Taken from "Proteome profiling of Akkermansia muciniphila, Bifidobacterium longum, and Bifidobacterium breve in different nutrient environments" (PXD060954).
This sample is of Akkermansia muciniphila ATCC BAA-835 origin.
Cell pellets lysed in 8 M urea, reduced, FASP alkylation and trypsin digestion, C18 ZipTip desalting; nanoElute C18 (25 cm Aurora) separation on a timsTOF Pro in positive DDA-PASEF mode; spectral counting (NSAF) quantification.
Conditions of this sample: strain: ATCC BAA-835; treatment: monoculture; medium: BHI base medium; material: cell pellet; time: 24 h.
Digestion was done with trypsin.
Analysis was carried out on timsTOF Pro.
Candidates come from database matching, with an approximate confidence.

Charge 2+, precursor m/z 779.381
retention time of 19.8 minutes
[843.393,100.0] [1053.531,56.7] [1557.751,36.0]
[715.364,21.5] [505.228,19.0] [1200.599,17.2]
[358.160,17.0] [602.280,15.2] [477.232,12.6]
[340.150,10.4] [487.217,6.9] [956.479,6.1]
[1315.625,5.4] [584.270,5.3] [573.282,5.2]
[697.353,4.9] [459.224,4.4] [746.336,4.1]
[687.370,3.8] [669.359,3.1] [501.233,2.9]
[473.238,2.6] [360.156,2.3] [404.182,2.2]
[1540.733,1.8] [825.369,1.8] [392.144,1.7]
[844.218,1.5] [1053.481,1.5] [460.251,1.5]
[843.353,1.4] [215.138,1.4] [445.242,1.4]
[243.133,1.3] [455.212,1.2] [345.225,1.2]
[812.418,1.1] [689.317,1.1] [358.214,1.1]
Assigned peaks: 345.225: y3; 460.251: y4; 689.317: y6; 746.336: y7; 843.393: y8; 956.479: y9; 1053.531: y10; 1200.599: y11; 1315.625: y12; 243.133: b2; 358.160: b3; 505.228: b4; 602.280: b5; 715.364: b6; 812.418: b7; 340.150: b3-H2O; 487.217: b4-H2O; 584.270: b5-H2O; 697.353: b6-H2O; 215.138: a2; 477.232: a4; 687.370: a6; 1557.751: precursor; 358.214: int(FPI); 360.156: int(DFP); 473.238: int(IDFP)
Proposed sequence: EIDFPIPGNDDAVR
Posterior probability: 99%
PTMs: none | Calculated mass: 1556.7471 Da | Share of listed intensity explained: 92% | Bonds covered: 9 of 13 | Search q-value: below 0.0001 | Source protein: Small ribosomal subunit protein uS2 (rpsB, B2UPX6) | Position in protein: 195-208 | Precursor neutral mass: 1556.747 Da